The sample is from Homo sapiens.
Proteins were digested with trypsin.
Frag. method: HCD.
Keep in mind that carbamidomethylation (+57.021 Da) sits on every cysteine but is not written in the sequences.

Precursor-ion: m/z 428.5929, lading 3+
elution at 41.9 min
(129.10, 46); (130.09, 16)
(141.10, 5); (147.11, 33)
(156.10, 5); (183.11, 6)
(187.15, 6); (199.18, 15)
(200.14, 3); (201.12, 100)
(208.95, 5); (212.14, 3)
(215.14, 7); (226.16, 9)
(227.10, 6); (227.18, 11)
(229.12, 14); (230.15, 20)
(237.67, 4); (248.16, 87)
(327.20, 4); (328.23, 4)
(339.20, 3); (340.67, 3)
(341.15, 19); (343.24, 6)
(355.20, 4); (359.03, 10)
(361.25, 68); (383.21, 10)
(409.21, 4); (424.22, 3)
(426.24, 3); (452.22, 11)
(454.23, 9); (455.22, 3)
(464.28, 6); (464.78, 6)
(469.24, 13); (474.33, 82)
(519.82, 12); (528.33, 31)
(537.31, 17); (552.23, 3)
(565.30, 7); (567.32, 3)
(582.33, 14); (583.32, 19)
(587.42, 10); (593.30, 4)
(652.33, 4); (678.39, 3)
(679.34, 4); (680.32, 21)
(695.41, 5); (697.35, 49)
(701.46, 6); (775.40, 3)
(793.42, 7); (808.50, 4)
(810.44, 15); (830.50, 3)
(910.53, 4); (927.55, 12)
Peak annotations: 147.11 = y1+; 248.16 = y2+; 361.25 = y3+; 474.33 = y4+; 237.67 = y4++; 587.42 = y5+; 701.46 = y6+; 830.50 = y7+; 927.55 = y8+; 464.28 = y8++; 528.33 = y9++; 229.12 = b2+; 583.32 = b5+; 697.35 = b6+; 810.44 = b7+; 129.10 = y1-H2O+; 130.09 = y1-NH3+; 230.15 = y2-H2O+; 343.24 = y3-H2O+; 910.53 = y8-NH3+; 519.82 = y9-NH3++; 339.20 = b3-H2O+; 565.30 = b5-H2O+; 679.34 = b6-H2O+; 680.32 = b6-NH3+; 340.67 = b6-NH3++; 793.42 = b7-NH3+; 201.12 = a2+; 187.15 = IT-CO internal; 199.18 = IL-CO internal; 215.14 = IT internal; 226.16 = KP internal; 227.10 = PE internal; 227.18 = IL internal; 328.23 = LIT internal; 341.15 = PEN internal; 355.20 = KPE internal; 469.24 = KPEN internal; 567.32 = PENIL internal; 464.78 = y8++ M+1
Candidates, best first:
* DIKPENILITK: confident
Monoisotopic mass: 1282.7497 Da
Precursor error: +5.6 ppm
Protein: Cyclin-dependent kinase-like 4 (CDKL4, Q5MAI5)
Taxon: Homo sapiens
Observed mass: 1282.757 Da
Order taken from the database: D1-I2